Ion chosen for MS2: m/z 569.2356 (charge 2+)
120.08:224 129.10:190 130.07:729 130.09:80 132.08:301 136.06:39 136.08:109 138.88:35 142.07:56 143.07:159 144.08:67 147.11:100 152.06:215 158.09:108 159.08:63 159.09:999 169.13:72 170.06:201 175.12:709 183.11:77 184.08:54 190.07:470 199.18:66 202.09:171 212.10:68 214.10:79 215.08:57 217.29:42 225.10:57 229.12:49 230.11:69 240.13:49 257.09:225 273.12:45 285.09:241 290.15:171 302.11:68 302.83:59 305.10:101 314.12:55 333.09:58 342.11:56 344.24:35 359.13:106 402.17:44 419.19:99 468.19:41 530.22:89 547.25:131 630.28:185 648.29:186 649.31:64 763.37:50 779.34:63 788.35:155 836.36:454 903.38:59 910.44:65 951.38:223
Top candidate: WDGMTQEDR
P(correct): 0.99
Elemental formula: C46H68N14O18S; Calculated monoisotopic mass: 1136.4557 Da; Precursor error: +0.9 ppm; Intensity explained: 43%; Bonds covered: 8 of 8; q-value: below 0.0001; Source protein: GTPase Der (der, B4EZS9); Residues: 329-337; Stretches of unproven order: none
Annotated peaks: 159.09 = Imm-W, 175.12 = y1, 836.36 = y7, 951.38 = y8, 648.29 = y5, 630.28 = y5-H2O, 290.15 = y2, 547.25 = y4, 158.09 = y1-NH3, 359.13 = b3, 419.19 = y3, 530.22 = y4-NH3, 230.11 = internal TQ, 212.10 = internal TQ-H2O, 302.11 = b2, 779.34 = y6, 273.12 = y2-NH3, 402.17 = y3-NH3

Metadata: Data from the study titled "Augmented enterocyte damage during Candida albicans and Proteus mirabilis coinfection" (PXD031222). Species listed for the study: Candida albicans and Proteus mirabilis HI4320. Conditions of this sample: strain: HI4320; medium: KBM cell culture medium; treatment: none (unconditioned medium); time: 5 h. The peptides result from digestion with trypsin. Instrument = Q Exactive HF.